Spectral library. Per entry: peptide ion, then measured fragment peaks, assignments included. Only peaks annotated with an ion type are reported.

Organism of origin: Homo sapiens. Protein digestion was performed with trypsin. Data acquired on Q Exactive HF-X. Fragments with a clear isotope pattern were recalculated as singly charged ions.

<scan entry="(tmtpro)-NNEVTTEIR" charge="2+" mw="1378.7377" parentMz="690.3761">
<data>
  <ion mz="112.087" intensity="3" annotation="imm. R-NH3"/>
  <ion mz="157.109" intensity="2" annotation="y_1-H2O"/>
  <ion mz="158.093" intensity="11" annotation="y_1-NH3"/>
  <ion mz="175.119" intensity="61" annotation="y_1"/>
  <ion mz="271.176" intensity="13" annotation="y_2-NH3"/>
  <ion mz="288.203" intensity="88" annotation="y_2"/>
  <ion mz="305.214" intensity="8" annotation="cleaved tag"/>
  <ion mz="314.135" intensity="4" annotation="internal-TTE-H2O"/>
  <ion mz="332.145" intensity="3" annotation="internal-TTE"/>
  <ion mz="343.161" intensity="3" annotation="internal-NEV"/>
  <ion mz="417.246" intensity="4" annotation="y_3"/>
  <ion mz="419.258" intensity="8" annotation="b_1"/>
  <ion mz="501.267" intensity="3" annotation="y_4-NH3"/>
  <ion mz="518.294" intensity="6" annotation="y_4"/>
  <ion mz="533.301" intensity="9" annotation="b_2"/>
  <ion mz="619.341" intensity="7" annotation="y_5"/>
  <ion mz="634.349" intensity="6" annotation="a_3"/>
  <ion mz="662.344" intensity="34" annotation="b_3"/>
  <ion mz="681.369" intensity="4" annotation="parent-H2O(2+)"/>
  <ion mz="681.863" intensity="8" annotation="parent-NH3(2+)"/>
  <ion mz="718.410" intensity="23" annotation="y_6"/>
  <ion mz="733.417" intensity="3" annotation="a_4"/>
  <ion mz="761.412" intensity="20" annotation="b_4"/>
  <ion mz="844.451" intensity="4" annotation="b_5-H2O"/>
  <ion mz="847.453" intensity="7" annotation="y_7"/>
  <ion mz="862.460" intensity="9" annotation="b_5"/>
  <ion mz="944.469" intensity="5" annotation="y_8-NH3"/>
  <ion mz="945.498" intensity="4" annotation="b_6-H2O"/>
  <ion mz="961.496" intensity="11" annotation="y_8"/>
  <ion mz="963.508" intensity="4" annotation="b_6"/>
  <ion mz="1064.556" intensity="3" annotation="a_7"/>
  <ion mz="1074.536" intensity="11" annotation="b_7-H2O"/>
  <ion mz="1092.551" intensity="13" annotation="b_7"/>
  <ion mz="1379.746" intensity="100" annotation="parent"/>
</data>
</scan>
Reliability: 99%